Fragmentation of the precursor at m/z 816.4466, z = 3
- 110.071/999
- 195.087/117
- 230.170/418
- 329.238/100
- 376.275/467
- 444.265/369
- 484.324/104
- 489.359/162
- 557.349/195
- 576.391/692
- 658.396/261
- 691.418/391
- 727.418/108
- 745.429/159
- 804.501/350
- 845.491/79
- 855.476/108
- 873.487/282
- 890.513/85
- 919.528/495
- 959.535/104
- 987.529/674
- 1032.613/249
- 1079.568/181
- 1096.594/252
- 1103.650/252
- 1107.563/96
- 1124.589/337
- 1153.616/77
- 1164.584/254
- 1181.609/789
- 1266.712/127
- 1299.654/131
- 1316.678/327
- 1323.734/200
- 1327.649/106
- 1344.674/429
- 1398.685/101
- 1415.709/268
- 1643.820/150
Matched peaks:
m/z 376.275: y1
m/z 489.359: y2
m/z 576.391: y3
m/z 691.418: y4
m/z 804.501: y5
m/z 919.528: y6
m/z 1032.613: y7
m/z 1103.650: y8
m/z 1266.712: y9
m/z 1323.734: y10
m/z 329.238: b1
m/z 444.265: b2
m/z 557.349: b3
m/z 658.396: b4
m/z 745.429: b5
m/z 873.487: b6
m/z 987.529: b7
m/z 1124.589: b8
m/z 1181.609: b9
m/z 1344.674: b10
m/z 1415.709: b11
m/z 1643.820: b13
m/z 727.418: b5-H2O
m/z 855.476: b6-H2O
m/z 1107.563: b8-NH3
m/z 1164.584: b9-NH3
m/z 1327.649: b10-NH3
m/z 1398.685: b11-NH3
m/z 845.491: a6
m/z 959.535: a7
m/z 1096.594: a8
m/z 1153.616: a9
m/z 1316.678: a10
m/z 195.087: internal HG
m/z 110.071: imm H
m/z 230.170: intact tag
Interpretation: [+229.1629]-VDITSQNHGYAIDIDSLK[+229.1629]
Estimated confidence: firm
Explained intensity: 95% | Protein match: Carbamoyl phosphate synthase small chain (carA, P63729) | Position in protein: 284-301 | Organism: Staphylococcus aureus | Precursor neutral mass: 2446.318 Da

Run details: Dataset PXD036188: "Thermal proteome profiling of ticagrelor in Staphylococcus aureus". The specimen is from Staphylococcus aureus. Proteolytic enzyme: trypsin. Spectrometer: Q Exactive.